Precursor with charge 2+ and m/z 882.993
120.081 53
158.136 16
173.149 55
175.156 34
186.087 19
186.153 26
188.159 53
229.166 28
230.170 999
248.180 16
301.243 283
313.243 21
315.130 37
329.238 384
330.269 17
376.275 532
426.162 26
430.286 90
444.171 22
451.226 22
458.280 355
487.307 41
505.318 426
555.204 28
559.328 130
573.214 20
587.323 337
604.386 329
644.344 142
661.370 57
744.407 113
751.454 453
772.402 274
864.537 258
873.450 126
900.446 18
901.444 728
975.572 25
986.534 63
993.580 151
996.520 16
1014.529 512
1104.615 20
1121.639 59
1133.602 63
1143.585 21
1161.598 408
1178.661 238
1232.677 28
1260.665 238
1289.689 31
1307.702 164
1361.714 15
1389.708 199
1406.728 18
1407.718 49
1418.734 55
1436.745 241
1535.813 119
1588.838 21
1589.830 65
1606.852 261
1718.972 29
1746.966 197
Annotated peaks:
- 376.275: y1 +K[+229.1629]
- 505.318: y2 +E
- 604.386: y3 +V
- 751.454: y4 +F
- 864.537: y5 +I
- 993.580: y6 +E
- 1121.639: y7 +Q
- 1178.661: y8 +G
- 1307.702: y9 +E
- 1436.745: y10 +E
- 329.238: b1 +[+229.1629]-V
- 458.280: b2 +E
- 587.323: b3 +E
- 644.344: b4 +G
- 772.402: b5 +Q
- 901.444: b6 +E
- 1014.529: b7 +I
- 1161.598: b8 +F
- 1260.665: b9 +V
- 1389.708: b10 +E
- 487.307: y2-H2O
- 975.572: y6-H2O
- 1104.615: y7-NH3
- 1289.689: y9-H2O
- 1418.734: y10-H2O
- 996.520: b7-H2O
- 1143.585: b8-H2O
- 301.243: a1
- 430.286: a2
- 559.328: a3
- 744.407: a5
- 873.450: a6
- 986.534: a7
- 1133.602: a8
- 1232.677: a9
- 1361.714: a10
- 186.087: int. GQ
- 315.130: int. EGQ
- 444.171: int. EEGQ
- 120.081: immonium F
- 230.170: whole tag
Sequence: [+229.1629]-VEEGQEIFVEK[+229.1629] (confidence 0.99)
Molecular formula: C74[13C]8H131N15[15N]2O25; Calculated mass: 1763.9711 Da; Bonds covered: 10 of 10; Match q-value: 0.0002; Protein: Large ribosomal subunit protein bL21 (rplU, Q93EP0); Position in protein: 14-24; Observed mass: 1763.971 Da; Order not shown by the fragments: none

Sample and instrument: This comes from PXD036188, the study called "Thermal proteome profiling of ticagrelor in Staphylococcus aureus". Derived from Staphylococcus aureus. Recorded for this sample: tmt mix: ticagrelor doses and temperatures (2D thermal proteome profiling). Cleavage enzyme: trypsin. The spectra were recorded on Q Exactive.